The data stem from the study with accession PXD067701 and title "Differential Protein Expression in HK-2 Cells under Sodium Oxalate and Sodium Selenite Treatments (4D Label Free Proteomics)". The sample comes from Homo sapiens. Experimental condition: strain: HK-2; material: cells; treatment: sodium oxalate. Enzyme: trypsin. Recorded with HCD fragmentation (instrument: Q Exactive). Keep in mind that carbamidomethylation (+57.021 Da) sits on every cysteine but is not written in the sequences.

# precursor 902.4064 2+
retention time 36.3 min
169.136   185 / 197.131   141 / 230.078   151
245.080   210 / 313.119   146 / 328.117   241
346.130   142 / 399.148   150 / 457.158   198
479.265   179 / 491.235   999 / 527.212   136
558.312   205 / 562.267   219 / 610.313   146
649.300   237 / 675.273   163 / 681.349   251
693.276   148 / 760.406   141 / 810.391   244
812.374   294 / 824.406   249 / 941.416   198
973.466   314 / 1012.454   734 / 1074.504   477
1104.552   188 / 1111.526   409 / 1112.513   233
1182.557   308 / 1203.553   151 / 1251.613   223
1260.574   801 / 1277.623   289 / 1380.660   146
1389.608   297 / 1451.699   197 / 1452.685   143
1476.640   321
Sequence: ETDEFAVAEYSAPCSK
Estimated probability: 99%
Competing matches: none in contention
Modified residues: only the fixed ones; Monoisotopic mass: 1802.7669 Da; Precursor mass error: +17.4 ppm; Explained intensity: 42%; Cleavages seen: 9 of 15; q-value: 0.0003; From protein: Alpha-2-macroglobulin (A2M, Q7SIH1); Species: Bos taurus; Order not fixed by the main ion series: E1-D3, E4-F5, P13-K16
Fragment annotation:
- internal DE, 245.080
- b3-H2O+, 328.117
- b3+, 346.130
- b4-H2O+, 457.158
- y4+, 491.235
- y5+, 562.267
- y6+, 649.300
- b6-H2O+, 675.273
- b6+, 693.276
- y7+, 812.374
- y8+, 941.416
- y9+, 1012.454
- y10+, 1111.526
- y11+, 1182.557